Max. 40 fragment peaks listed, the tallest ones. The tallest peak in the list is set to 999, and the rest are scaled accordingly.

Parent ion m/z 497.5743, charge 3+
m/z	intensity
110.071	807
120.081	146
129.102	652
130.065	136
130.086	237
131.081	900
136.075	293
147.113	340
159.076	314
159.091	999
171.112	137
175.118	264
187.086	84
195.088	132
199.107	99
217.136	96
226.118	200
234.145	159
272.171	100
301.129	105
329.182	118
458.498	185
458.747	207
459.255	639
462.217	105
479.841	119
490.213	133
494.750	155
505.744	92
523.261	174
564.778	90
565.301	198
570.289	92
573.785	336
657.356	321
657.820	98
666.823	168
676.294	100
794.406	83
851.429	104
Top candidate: SAWTGHGHPTPQSK (prob. 99%)
PTMs: none
Elemental formula: C65H95N21O20
Precursor mass error: -3.5 ppm
Source protein: Transcriptional regulator ERG (ERG, P11308)
Taxon: Homo sapiens
Measured neutral mass: 1489.701 Da
Peak labels: 110.071 (imm. H); 129.102 (y1-H2O); 130.086 (y1-NH3); 131.081 (a2); 147.113 (y1); 159.076 (b2); 159.091 (imm. W); 171.112 (internal PT-CO); 195.088 (internal GH); 199.107 (internal PT); 226.118 (internal PQ); 234.145 (y2); 329.182 (y6 2+); 459.255 (y4); 494.750 (y9 2+); 523.261 (y10 2+); 564.778 (y11-H2O 2+); 573.785 (y11 2+); 657.356 (y6); 657.820 (y12-H2O 2+); 666.823 (y12 2+); 851.429 (y8)

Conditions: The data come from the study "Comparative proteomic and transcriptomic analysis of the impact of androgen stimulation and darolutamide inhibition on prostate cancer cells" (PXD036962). This one is from Homo sapiens. Cleaved with trypsin. MS2 spectra: HCD, acquired on Q Exactive Plus.